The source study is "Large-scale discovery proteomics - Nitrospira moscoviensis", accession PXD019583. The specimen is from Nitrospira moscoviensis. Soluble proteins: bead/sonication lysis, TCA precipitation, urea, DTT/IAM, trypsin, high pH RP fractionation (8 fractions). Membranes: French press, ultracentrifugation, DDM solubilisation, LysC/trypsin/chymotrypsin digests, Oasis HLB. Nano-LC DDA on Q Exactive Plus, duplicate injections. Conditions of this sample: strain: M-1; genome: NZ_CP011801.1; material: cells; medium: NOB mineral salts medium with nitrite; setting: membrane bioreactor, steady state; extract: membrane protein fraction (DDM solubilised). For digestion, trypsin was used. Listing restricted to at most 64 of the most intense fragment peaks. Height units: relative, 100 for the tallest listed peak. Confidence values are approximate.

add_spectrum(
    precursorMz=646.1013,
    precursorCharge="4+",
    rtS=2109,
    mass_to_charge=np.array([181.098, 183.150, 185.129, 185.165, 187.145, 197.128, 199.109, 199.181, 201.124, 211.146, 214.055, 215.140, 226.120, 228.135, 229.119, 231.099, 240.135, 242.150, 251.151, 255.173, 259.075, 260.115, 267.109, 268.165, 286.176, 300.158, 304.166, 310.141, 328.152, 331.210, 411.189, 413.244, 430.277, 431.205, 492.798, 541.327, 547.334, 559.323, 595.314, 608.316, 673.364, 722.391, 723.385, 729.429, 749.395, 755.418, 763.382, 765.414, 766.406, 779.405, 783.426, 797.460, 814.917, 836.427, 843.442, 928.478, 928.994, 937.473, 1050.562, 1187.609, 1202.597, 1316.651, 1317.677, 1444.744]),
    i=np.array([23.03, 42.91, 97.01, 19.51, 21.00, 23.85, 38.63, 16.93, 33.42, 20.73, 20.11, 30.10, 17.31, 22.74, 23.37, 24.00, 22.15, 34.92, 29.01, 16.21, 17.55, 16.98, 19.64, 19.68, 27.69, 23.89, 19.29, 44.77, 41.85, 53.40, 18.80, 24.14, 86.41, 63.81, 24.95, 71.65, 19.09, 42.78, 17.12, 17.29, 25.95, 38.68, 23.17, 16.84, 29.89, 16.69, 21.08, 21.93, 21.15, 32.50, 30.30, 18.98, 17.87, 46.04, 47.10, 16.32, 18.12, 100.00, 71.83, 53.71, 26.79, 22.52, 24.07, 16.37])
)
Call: AITPTELGIGALQEHLTNYEVGVR (90%)
Modifications: none
Chemical formula: C114H185N31O37
Explained intensity: 67%
Cleavages seen: 17 of 23
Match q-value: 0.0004
Protein's organism: Nitrospira moscoviensis
Annotated peaks:
| m/z | ion |
|---|---|
| 937.473 | y8 |
| 185.129 | b2 |
| 430.277 | y4 |
| 1050.562 | y9 |
| 1187.609 | y10 |
| 331.210 | y3 |
| 843.442 | y15++ |
| 836.427 | y7 |
| 310.141 | PTE-H2O internal |
| 559.323 | y5 |
| 328.152 | PTE internal |
| 722.391 | y6 |
| 199.109 | TP internal |
| 242.150 | LQ internal |
| 201.124 | EV-CO internal |
| 779.405 | y13++ |
| 783.426 | b8 |
| 215.140 | IT internal |
| 251.151 | HL internal |
| 286.176 | b3 |
| 413.244 | y4-NH3 |
| 231.099 | TE internal |
| 300.158 | TPT internal |
| 197.128 | IT-H2O internal |
| 229.119 | EV internal |
| 181.098 | TP-H2O internal |
| 228.135 | GIG internal |
| 1316.651 | y11 |
| 765.414 | b8-H2O |
| 766.406 | b15++ |
| 187.145 | IT-CO internal |
| 268.165 | b3-H2O |
| 267.109 | EH internal |
| 814.917 | y14++ |
| 595.314 | b6-H2O |
| 1444.744 | y12 |
| 928.478 | y17++ |